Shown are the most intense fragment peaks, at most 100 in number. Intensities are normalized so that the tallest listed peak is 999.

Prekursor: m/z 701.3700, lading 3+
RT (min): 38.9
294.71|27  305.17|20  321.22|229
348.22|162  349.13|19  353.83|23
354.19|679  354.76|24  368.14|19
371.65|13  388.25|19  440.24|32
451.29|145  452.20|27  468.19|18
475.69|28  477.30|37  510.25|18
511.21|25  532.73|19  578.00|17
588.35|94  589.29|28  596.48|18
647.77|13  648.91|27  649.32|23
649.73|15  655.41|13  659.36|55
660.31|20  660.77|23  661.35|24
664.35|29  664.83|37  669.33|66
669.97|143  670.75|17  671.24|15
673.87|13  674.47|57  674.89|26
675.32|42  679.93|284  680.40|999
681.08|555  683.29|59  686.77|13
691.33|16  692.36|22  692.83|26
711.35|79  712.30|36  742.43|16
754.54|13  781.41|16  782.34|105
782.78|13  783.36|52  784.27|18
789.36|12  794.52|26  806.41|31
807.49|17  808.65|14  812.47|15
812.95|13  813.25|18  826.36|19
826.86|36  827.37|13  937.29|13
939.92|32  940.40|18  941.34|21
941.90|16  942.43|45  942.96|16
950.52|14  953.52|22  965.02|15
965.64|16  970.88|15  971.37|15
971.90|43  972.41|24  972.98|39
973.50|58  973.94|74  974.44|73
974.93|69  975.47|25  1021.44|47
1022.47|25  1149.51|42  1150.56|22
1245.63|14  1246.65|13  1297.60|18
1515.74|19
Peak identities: 321.22 y3-H2O^2 | 451.29 y1 | 782.34 b4 | 588.35 y2 | 711.35 b3 | 683.29 a3 | 659.36 y3 | 1021.44 b7 | 1149.51 b8 | 477.30 y5^2 | 712.30 b3 M+1 | 440.24 a1 | 806.41 y4 | 475.69 b6^2 | 589.29 y2 M+1 | 648.91 b9^2 | 452.20 y1 M+1 | 294.71 y2^2 | 511.21 b7^2 | 1022.47 b7 M+1 | 660.77 y9^2 | 1150.56 b8 M+1 | 953.52 y5 | 660.31 y3 M+1 | 807.49 y4 M+1
Top candidate: (tmtpro)-YQDAPAAQFM(ox)AHK(tmtpro)
Probability: 90%
Modified residues: a TMTpro tag on the N-terminus, oxidation on M10 and a TMTpro tag on K13 | Formula: C82[13C]14H146N20[15N]4O26S | Calculated mass: 2101.0912 Da | Explained intensity: 22% | Bond coverage: 9 of 12 | Taxon: Homo sapiens | Neutral mass: 2101.088 Da

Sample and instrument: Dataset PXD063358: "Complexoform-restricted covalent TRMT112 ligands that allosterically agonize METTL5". The sample was obtained from Homo sapiens. The sample: strain: Ramos; material: cells; extract: streptavidin enrichment of probe-labelled proteins (protein-directed ABPP); method: TMT multiplex, MS3, Orbitrap; multiplexed conditions: DMSO or competitors FWG-1A, FWG-1B, FWG-2A, FWG-2B (50 µM, 3 h) followed by alkyne probes FWG-3A, FWG-3B, FWG-4A, FWG-4B (10 µM, 1 h); fraction: 07. Digestion protease: trypsin. These are CID spectra. Fragment masses are of low resolution, good to about 0.5 m/z.